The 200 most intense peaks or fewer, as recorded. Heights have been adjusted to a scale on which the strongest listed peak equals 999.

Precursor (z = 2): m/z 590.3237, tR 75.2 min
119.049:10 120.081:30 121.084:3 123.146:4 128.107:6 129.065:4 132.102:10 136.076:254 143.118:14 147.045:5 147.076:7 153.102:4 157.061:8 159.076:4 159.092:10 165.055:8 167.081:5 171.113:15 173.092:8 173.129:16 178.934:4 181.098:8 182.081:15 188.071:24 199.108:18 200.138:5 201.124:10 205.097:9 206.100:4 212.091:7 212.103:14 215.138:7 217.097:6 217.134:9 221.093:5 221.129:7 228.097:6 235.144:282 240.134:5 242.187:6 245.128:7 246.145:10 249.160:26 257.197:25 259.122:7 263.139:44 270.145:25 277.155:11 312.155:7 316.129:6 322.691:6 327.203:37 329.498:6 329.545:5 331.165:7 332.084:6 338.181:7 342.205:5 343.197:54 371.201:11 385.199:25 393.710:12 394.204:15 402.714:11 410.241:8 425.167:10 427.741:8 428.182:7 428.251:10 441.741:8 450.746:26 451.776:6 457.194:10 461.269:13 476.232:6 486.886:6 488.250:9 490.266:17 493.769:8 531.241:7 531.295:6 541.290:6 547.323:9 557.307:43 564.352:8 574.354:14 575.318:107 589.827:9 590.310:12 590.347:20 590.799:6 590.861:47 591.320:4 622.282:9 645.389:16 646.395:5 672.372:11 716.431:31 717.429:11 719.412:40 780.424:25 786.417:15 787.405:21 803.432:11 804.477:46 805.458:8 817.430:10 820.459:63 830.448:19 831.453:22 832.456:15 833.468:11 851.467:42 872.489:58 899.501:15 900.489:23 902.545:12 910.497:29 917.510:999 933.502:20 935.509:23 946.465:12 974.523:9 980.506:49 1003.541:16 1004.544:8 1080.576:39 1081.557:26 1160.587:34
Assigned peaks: 132.102 = y(1)+ +L, 246.145 = y(2)+ +N, 343.197 = y(3)+ +P, 490.266 = y(4)+ +F, 719.412 = y(6)+ +KT, 820.459 = y(7)+ +T, 917.510 = y(8)+ +P, 1080.576 = y(9)+ +Y, 263.139 = b(2)+ +VY, 803.432 = y(7)-NH3+, 899.501 = y(8)-H2O+, 900.489 = y(8)-NH3+, 450.746 = y(8)-NH3++, 245.128 = b(2)-H2O+, 672.372 = b(6)-H2O+, 235.144 = a(2)+, 171.113 = internal PT-CO, 181.098 = internal PT-H2O, 199.108 = internal PT, 212.103 = internal PN, 327.203 = internal PTK, 428.251 = internal PTKT, 575.318 = internal PTKTF, 120.081 = imm F, 136.076 = imm Y, 121.084 = imm F M+1
Hits:
#1 VYPTKTFPNL, 99%
Modified residues: none
Cleavages seen: 8 of 9
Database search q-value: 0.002
Organism: Homo sapiens
Neutral mass: 1178.633 Da

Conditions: Sample origin: Homo sapiens. No protease step here; the peptides were measured undigested. Spectra from Orbitrap Ascend.